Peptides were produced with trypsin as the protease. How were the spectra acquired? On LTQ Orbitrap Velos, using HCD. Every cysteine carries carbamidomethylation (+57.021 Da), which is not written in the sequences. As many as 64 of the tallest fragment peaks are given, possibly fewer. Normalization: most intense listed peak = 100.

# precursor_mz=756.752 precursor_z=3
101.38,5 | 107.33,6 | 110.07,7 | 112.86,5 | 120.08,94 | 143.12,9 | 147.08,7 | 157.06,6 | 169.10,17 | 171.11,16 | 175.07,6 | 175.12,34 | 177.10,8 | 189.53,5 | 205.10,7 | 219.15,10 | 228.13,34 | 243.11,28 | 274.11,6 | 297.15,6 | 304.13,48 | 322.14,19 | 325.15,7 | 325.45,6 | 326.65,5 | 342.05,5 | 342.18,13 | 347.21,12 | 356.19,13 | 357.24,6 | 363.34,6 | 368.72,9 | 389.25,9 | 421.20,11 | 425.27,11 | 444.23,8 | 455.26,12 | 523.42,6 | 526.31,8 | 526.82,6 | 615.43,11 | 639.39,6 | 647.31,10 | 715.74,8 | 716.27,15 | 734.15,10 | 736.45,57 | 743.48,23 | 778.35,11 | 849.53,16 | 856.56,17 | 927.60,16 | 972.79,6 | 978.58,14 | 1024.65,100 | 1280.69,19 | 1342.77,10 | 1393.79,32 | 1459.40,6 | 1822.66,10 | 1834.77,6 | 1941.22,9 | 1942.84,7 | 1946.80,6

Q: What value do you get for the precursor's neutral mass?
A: That works out to 2267.234 Da: (m/z − 1.00728) × 3.

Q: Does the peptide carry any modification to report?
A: No modifications to list.

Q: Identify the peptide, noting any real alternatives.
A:
- SSFVLNQVLNSTELPLTHLR | very high, 99%

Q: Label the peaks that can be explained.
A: H immonium = 110.07 | F immonium = 120.08 | a(2) = 147.08 | b(2)-H2O = 157.06 | b(2) = 175.07 | y(1) = 175.12 | LN internal = 228.13 | NQ internal = 243.11 | b(3)-H2O = 304.13 | b(3) = 322.14 | NQV internal = 342.18 | LNQ internal = 356.19 | y(6)²⁺ = 368.72 | b(4) = 421.20 | y(3) = 425.27 | y(4) = 526.31 | y(5) = 639.39 | y(6) = 736.45 | y(7) = 849.53 | y(8) = 978.58 | y(11) = 1280.69 | y(12) = 1393.79

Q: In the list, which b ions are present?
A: b2, b3 and b4.

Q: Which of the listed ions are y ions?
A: y1, y3, y4, y5, y6, y7, y8, y11 and y12.

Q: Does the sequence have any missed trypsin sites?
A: Missed cleavages: none.

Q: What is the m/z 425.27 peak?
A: The peak at m/z 425.27 is the ion y(3), which here means the last 3 residues (HLR), charge 1+.